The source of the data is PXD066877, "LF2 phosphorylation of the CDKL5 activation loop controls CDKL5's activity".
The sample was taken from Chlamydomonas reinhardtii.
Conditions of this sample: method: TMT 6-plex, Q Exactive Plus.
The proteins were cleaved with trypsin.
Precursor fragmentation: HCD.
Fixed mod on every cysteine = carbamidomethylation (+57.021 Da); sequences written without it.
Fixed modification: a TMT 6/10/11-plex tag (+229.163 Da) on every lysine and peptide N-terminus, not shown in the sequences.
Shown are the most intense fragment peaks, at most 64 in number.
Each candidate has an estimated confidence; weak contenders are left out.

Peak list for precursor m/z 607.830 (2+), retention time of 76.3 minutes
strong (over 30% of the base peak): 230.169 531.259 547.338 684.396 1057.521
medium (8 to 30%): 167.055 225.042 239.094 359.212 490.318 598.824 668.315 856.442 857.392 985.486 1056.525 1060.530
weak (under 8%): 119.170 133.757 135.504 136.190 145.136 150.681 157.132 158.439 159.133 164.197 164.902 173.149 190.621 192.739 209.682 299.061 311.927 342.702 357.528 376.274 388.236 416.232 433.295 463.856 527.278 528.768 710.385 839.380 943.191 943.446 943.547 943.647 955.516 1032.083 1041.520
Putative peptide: EGDHGGGK
Certainty: 99%
Molecular formula: C45[13C]8H85N13[15N]2O17
Calculated mass: 1213.6457 Da
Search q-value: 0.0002
Precursor neutral mass: 1213.645 Da
Order not fixed by the main ion series: none
Annotation:
* 230.169 = tag ion
* 342.702 = y5 2+
* 359.212 = b1
* 376.274 = y1
* 388.236 = a2
* 416.232 = b2
* 433.295 = y2
* 490.318 = y3
* 531.259 = b3
* 547.338 = y4
* 598.824 = precursor-H2O 2+
* 668.315 = b4
* 684.396 = y5
* 839.380 = b7
* 856.442 = y7